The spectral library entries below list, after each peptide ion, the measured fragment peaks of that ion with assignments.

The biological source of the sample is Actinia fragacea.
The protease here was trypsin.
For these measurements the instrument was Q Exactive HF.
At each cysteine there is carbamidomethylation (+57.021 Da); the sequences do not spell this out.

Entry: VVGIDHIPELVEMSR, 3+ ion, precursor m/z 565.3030
110.0710 8 immonium H
119.7004 5
119.9648 4
120.0804 13
132.1012 10
133.0855 4
136.0747 7
143.0809 31
143.1168 5
151.5683 4
171.1483 53 a2
175.1178 5 y1
191.0839 28
199.1433 8 b2
199.1793 7
219.0789 6
223.1538 5
253.0919 9
274.1522 5
300.9504 4
366.1756 9 int. IDH
395.2024 8
423.1966 26 int. GIDH
481.2449 6
485.7074 5
508.2839 15
522.2288 12 y4
536.2797 25
621.2927 11 y5
699.6714 5
709.3746 5
734.3838 5 y6
748.3781 7 y13++
764.0374 5
770.0211 5
792.3276 8
828.3080 5
876.9469 5
899.3448 15
905.4037 11
911.4373 33
960.4764 100 y8
961.3866 6
1073.5548 9 y9
1074.5736 6
1277.5966 5
1320.5883 6
1662.0620 6
Confidence: 0.99